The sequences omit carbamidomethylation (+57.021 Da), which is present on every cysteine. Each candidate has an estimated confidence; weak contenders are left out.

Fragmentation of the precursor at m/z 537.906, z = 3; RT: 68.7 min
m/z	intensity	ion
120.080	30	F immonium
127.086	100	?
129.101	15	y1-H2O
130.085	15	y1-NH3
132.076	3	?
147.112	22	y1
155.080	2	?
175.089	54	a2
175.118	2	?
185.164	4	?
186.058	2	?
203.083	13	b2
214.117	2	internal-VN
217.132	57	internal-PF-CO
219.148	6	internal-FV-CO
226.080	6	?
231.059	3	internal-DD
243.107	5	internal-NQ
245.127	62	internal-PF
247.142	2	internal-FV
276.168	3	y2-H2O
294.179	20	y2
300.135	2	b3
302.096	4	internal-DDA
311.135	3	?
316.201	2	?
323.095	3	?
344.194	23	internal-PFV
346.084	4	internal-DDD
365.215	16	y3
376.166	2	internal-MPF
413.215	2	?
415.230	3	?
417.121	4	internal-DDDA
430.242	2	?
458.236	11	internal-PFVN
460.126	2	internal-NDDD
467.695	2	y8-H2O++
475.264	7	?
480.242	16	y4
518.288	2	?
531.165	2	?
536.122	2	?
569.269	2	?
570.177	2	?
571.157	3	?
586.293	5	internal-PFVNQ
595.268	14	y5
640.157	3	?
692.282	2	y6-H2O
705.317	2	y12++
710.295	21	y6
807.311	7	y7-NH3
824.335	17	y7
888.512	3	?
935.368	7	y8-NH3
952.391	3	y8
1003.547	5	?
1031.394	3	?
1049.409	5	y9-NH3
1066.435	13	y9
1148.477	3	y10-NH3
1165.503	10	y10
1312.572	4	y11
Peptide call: AMPFVNQNDDDAFK
Conf.: 0.99
Other possibilities: nothing close
Formula: C70H102N18O24S
Matched intensity: 75%
Protein: Ketol-acid reductoisomerase (NADP(+)) (ilvC, Q8DW43)

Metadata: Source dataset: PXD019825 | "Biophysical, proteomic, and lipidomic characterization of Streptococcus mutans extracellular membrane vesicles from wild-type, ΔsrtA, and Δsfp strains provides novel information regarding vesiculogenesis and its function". Taxon: Streptococcus mutans serotype C. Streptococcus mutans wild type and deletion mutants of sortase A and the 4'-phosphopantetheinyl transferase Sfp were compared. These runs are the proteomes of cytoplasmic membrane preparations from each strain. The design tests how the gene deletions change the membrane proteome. Conditions of this sample: material: cytoplasmic membrane; medium: Terleckyj defined medium; genotype: srtA deletion. Enzyme used for proteolysis: trypsin. MS/MS acquired on Q Exactive HF.